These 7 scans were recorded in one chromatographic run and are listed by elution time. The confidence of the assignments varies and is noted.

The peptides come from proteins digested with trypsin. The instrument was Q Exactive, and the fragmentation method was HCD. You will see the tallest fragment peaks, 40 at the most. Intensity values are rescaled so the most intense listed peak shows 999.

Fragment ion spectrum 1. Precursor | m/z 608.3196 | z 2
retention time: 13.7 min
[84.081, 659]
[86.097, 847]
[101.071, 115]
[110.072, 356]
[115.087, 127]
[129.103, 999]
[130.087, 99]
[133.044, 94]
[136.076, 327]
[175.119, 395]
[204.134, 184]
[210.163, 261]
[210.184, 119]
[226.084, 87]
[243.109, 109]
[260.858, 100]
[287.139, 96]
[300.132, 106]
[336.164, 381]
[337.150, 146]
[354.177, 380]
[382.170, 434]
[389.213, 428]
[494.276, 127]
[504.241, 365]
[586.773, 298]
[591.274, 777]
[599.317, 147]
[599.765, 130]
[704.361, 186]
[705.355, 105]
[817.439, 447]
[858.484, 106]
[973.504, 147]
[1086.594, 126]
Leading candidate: QNGVLISN[Deamidated]GQGK [99%]
Annotated peaks:
84.081,K-NH3 immonium
86.097,L/I immonium
101.071,a1
129.103,y1-H2O
130.087,y1-NH3
204.134,y2
226.084,b2-NH3
243.109,b2
287.139,y6-H2O++
300.132,b3
382.170,b4-NH3
389.213,y4
494.276,b5-H2O
504.241,y5
591.274,y6
599.317,prec-H2O++
704.361,y7
817.439,y8

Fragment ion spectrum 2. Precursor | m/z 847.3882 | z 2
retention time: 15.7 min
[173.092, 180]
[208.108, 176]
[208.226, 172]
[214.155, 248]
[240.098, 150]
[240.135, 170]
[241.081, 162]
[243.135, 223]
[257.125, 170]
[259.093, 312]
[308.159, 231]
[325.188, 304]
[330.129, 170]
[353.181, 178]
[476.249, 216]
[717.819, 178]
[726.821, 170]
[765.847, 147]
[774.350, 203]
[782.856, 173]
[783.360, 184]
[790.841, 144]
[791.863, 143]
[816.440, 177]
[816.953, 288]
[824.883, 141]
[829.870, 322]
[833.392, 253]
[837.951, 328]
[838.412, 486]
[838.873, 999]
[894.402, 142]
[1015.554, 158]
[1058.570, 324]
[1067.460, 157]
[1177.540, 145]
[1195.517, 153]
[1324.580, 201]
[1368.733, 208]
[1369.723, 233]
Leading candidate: QQIEEATSD[Dehydrated]YDREK [10%]; alternatively QQIEEATSDYD[Dehydrated]REK [10%]; alternatively QQIEEATSDYDRE[Dehydrated]K [10%]; alternatively QQIEEATS[Dehydrated]DYDREK [5%]; alternatively something else [65%]
Positional isomers that this scan does not fully resolve.
Annotated peaks under the best match:
240.098,b2-NH3
257.125,b2
330.129,EEA internal
353.181,b3-NH3
774.350,y13-H2O++
783.360,y13++
838.873,prec-NH3++
894.402,y7
1195.517,y10
1324.580,y11

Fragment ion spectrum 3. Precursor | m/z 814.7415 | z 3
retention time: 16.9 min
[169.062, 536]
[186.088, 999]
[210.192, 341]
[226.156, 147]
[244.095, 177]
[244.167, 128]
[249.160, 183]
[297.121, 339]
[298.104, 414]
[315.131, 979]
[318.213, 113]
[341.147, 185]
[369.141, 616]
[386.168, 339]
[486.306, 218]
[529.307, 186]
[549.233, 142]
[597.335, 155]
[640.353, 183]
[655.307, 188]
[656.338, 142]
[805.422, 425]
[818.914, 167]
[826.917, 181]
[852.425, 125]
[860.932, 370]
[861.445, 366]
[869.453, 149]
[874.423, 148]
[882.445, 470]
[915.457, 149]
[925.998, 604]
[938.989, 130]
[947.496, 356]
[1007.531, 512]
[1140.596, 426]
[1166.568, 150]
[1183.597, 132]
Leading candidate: no reliable match

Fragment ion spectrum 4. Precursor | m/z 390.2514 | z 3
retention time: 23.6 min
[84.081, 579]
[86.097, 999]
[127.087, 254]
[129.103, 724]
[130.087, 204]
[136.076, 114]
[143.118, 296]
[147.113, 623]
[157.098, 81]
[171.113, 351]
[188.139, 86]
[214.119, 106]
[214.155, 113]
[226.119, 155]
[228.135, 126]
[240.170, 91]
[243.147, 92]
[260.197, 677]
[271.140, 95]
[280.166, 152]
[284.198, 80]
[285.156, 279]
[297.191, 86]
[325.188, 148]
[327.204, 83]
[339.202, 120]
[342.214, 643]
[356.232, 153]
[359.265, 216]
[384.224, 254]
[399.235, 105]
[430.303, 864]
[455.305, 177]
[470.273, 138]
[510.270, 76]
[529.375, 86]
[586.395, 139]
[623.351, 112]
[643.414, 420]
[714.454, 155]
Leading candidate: VAK[Carbamyl]LAGGVAVIK [60%]; alternatively [Carbamyl]-VAKLAGGVAVIK [30%]
Positional isomers that this scan does not fully resolve.
Annotated peaks under the best match:
84.081,K-NH3 immonium
86.097,L/I immonium
129.103,y1-H2O
130.087,y1-NH3
143.118,a2
147.113,y1
157.098,GV internal
171.113,b2
214.119,GGV internal
228.135,GVA internal
243.147,AK[Carbamyl] internal
260.197,y2
284.198,AVI internal
285.156,AGGV internal
325.188,b3-NH3
327.204,GVAV internal
342.214,b3
356.232,AK[Carbamyl]L internal
359.265,y3
430.303,y4
529.375,y5
586.395,y6
623.351,b7-NH3
643.414,y7
714.454,y8

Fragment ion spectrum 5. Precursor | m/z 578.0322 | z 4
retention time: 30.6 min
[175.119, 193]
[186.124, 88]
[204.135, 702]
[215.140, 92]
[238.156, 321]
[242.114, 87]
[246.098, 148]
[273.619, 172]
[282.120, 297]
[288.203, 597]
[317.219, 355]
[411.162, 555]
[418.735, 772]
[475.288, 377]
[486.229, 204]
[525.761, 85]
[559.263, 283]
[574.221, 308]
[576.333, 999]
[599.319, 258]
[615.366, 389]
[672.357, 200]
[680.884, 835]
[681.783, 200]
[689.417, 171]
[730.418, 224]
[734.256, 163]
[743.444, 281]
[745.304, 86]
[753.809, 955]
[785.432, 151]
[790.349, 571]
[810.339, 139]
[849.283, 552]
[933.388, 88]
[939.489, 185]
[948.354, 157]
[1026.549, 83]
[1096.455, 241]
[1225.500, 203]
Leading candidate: GSHEYC[Carbamidomethyl]DVMGRVDIITGTLGK with an M+1 precursor [99%]
Annotated peaks:
186.124,y2-H2O
204.135,y2
215.140,IT internal
282.120,b3
317.219,y3
411.162,b4
475.288,y5
574.221,b5
576.333,y6
615.366,y12++
680.884,y13++
689.417,y7
730.418,y14++
734.256,b6
745.304,b13-NH3++
753.809,b13++
849.283,b7
948.354,b8

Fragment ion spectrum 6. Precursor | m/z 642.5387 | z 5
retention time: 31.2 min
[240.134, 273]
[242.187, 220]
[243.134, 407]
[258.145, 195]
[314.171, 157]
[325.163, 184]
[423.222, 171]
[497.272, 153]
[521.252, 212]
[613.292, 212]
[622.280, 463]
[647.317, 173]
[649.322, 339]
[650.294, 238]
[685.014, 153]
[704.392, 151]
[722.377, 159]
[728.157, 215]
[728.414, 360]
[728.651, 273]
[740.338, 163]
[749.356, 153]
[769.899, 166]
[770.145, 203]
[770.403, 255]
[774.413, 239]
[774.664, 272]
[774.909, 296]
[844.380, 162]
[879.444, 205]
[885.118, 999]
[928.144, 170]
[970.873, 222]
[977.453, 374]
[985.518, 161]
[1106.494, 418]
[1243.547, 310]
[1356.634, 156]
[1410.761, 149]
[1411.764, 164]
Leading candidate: IEALKPFGGIRIEDNVVIHENNVENMTR with an M+1 precursor [90%]
Annotated peaks:
242.187,LK internal
243.134,b2
314.171,b3
521.252,y4
622.280,y10++
650.294,y5
749.356,y6
885.118,y23+++
977.453,y8
1106.494,y9
1243.547,y10
1356.634,y11

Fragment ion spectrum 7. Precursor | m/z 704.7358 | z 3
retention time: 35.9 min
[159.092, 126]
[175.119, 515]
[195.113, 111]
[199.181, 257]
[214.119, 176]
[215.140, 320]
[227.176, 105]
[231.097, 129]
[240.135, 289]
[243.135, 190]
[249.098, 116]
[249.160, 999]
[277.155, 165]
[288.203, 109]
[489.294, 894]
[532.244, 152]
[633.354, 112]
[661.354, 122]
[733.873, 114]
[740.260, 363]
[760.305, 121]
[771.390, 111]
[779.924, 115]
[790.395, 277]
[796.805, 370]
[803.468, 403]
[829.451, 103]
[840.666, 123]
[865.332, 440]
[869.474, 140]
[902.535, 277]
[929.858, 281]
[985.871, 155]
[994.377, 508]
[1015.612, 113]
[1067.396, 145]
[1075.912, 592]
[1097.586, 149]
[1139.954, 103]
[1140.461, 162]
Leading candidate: [Carbamyl]-GIIKVGEEVEIVGIKETQK [35%]; alternatively something else [65%]
Annotated peaks:
214.119,b2
633.354,y5
779.924,y14++
803.468,y7
829.451,y15++
869.474,b8
902.535,y8
1015.612,y9
1097.586,b10